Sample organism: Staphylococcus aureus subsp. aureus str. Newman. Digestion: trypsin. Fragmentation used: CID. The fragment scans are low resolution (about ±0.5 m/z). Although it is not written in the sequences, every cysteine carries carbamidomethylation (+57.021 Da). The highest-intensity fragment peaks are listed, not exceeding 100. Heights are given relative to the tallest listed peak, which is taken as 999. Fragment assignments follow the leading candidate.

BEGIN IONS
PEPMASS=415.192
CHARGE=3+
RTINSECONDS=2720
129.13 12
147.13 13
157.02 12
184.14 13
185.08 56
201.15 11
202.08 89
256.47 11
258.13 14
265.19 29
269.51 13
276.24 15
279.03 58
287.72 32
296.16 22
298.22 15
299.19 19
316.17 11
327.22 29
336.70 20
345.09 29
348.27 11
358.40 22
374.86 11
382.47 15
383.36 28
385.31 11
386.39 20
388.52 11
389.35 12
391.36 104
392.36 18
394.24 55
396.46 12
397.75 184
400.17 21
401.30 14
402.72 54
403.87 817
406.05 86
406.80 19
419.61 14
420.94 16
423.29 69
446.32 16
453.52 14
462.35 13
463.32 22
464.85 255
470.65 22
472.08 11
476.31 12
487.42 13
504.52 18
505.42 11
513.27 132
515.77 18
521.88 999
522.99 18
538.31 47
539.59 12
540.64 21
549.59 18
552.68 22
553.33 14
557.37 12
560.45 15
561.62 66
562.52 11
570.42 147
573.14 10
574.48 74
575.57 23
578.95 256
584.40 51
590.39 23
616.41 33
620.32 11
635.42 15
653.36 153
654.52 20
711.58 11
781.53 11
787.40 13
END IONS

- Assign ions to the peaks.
  - 423.29: y3 +FEK
- 538.31: y4 +D
- 653.36: y5 +D
- 327.22: y5++
- 391.36: y6++ +K
- 464.85: y7++ +F
- 521.88: y8++ +N
- 578.95: y9++ +N
- 202.08: b2 +SN
- 463.32: b4 +NF
- 296.16: b5++ +K
- 185.08: b2-NH3
- 654.52: y5 iso1

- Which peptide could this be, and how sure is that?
  SNNFKDDFEK
How sure: high, 99%

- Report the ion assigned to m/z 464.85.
  m/z 464.85 represents y7++, namely the last 7 residues (FKDDFEK), charge 2+.

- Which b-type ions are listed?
  b2, b4 and b5.